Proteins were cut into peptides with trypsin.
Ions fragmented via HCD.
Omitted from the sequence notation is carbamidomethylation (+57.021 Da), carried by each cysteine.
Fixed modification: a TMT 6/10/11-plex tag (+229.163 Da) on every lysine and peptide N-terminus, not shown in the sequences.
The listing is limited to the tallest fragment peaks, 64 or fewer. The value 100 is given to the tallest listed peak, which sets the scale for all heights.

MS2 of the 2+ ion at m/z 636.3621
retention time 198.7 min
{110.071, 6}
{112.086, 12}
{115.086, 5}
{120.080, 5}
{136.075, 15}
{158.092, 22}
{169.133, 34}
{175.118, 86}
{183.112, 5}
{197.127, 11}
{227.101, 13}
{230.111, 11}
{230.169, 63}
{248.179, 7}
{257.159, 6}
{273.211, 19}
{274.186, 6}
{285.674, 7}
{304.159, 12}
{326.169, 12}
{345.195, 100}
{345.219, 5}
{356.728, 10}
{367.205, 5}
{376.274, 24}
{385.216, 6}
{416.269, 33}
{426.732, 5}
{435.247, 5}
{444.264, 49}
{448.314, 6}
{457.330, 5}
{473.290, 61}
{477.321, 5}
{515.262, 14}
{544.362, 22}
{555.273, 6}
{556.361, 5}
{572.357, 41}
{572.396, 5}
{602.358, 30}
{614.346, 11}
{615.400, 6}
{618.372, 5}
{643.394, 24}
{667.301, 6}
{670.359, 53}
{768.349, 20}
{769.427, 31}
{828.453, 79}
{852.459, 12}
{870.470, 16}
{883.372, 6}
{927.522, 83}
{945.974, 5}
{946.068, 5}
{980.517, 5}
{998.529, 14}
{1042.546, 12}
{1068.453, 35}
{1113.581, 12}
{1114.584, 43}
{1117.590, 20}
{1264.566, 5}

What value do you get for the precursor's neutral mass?
Computed: 1270.710 Da. Method: (m/z − 1.00728) × 2.

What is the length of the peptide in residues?
Residues: 9.

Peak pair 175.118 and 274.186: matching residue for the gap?
Gap: 99.068 | Match: valine (V) | Residue mass: 99.068

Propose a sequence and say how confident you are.
DVPEVTQVR (0.99)

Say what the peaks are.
{"y(1)": 175.118, "y(2)": 274.186, "y(5)": 602.358, "y(7)": 828.453, "y(8)": 927.522, "b(1)": 345.195, "b(2)": 444.264, "b(4)": 670.359, "b(5)": 769.427, "b(6)": 870.470, "b(7)": 998.529, "y(1)-17": 158.092, "y(2)-17": 257.159, "y(3)-17": 385.216, "b(6)-18": 852.459, "b(7)-18": 980.517, "a(2)": 416.269, "int. VP-28": 169.133, "int. VP": 197.127, "int. PE": 227.101, "int. TQ": 230.111, "int. VPE": 326.169, "int. PEVTQ": 555.273, "imm(R-17)": 112.086, "cleaved tag": 230.169}

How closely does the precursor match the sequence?
The calculated value is m/z 636.3615, and the resulting error is +1.0 ppm.